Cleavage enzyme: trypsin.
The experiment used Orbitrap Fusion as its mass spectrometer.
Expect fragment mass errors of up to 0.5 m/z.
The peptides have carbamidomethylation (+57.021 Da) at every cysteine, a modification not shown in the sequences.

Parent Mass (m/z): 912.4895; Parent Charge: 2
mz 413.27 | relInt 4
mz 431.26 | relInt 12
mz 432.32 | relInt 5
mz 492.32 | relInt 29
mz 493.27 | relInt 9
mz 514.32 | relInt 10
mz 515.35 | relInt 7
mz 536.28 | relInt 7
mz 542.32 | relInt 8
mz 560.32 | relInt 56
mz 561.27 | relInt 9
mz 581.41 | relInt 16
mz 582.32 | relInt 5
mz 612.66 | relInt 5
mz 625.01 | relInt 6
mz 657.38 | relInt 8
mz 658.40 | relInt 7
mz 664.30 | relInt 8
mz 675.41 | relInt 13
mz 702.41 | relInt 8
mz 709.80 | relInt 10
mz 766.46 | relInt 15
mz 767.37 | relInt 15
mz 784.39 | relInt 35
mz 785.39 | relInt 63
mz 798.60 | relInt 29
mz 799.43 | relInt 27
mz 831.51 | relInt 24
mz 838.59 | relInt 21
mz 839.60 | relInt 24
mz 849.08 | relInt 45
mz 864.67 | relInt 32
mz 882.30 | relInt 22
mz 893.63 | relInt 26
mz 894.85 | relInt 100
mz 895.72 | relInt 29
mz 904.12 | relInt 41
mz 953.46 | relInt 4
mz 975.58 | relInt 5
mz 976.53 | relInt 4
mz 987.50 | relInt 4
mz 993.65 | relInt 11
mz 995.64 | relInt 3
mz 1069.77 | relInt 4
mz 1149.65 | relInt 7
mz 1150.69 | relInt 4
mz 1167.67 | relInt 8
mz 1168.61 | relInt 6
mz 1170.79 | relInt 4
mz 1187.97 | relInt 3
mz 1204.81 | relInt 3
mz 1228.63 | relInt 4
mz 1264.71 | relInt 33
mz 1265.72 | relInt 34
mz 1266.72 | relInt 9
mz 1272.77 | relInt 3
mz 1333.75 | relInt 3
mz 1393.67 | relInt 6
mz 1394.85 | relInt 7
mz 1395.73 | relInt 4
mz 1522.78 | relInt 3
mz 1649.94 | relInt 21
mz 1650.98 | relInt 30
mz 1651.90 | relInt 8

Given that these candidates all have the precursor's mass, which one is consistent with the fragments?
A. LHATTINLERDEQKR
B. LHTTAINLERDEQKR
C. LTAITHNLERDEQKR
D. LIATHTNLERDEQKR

D; LIATHTNLERDEQKR. Counting the matched b and y ions gives 12 for A, 12 for B, 12 for C and 14 for D.

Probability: 99%
Annotated peaks: 560.32 [y4]; 1264.71 [b11]; 864.67 [b8]; 831.51 [y6]; 1649.94 [b14]; 675.41 [y5]; 431.26 [y3]; 993.65 [b9]; 561.27 [y4 13C]; 542.32 [y4-H2O]; 657.38 [y5-H2O]; 536.28 [b5]; 1149.65 [b10]; 1393.67 [b12]; 975.58 [b9-H2O]; 432.32 [y3 13C]; 1150.69 [b10 13C]; 413.27 [y3-H2O]; 1170.79 [y9-NH3]